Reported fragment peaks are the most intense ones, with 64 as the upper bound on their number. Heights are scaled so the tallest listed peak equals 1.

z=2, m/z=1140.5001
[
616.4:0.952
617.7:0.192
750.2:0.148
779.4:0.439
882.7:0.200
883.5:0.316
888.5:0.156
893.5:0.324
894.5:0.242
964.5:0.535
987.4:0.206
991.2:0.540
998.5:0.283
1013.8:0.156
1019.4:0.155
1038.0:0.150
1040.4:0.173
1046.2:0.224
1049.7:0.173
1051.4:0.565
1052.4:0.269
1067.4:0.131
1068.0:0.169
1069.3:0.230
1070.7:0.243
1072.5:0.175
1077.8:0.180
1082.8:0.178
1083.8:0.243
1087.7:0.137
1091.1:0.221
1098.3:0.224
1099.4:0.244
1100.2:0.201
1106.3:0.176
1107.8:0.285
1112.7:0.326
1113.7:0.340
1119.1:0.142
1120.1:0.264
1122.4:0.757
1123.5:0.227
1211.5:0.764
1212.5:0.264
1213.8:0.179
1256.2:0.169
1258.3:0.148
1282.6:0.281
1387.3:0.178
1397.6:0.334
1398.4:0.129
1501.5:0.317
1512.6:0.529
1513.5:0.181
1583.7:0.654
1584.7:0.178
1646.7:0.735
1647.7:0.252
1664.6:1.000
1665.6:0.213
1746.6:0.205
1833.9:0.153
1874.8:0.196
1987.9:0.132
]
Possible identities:
1. EAVFSYADDAC[Carbamidomethyl]SANYPLMQK | very strong
Mods: carbamidomethylation on C11
Elemental formula: C99H146N24O34S2
Calculated monoisotopic mass: 2278.9875 Da
Observed mass: 2278.986 Da
Stretches of unproven order: E1-A2, C11-S12, P16-L17, M18-K20
Assignments: [(1664.6, "b15"), (616.4, "y5"), (1211.5, "y10"), (1646.7, "b15-H2O"), (1583.7, "y14"), (1051.4, "y9 or b10-H2O"), (991.2, "y17++"), (964.5, "y8"), (1512.6, "y13"), (779.4, "y6"), (1397.6, "y12"), (893.5, "y7"), (1501.5, "b14"), (883.5, "b8"), (998.5, "b9"), (1282.6, "y11"), (1212.5, "y10 isotope"), (1647.7, "b15-H2O isotope"), (1069.3, "b10"), (1665.6, "b15 isotope"), (1746.6, "y15"), (1874.8, "b17"), (1513.5, "y13 isotope"), (1584.7, "y14 isotope"), (1040.4, "y18++"), (1833.9, "y16"), (1987.9, "b18-H2O"), (1398.4, "y12 isotope")]

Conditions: Protein cleavage by trypsin. Fragmented by CID. Fragments were measured at unit resolution, so match them within 0.5 m/z.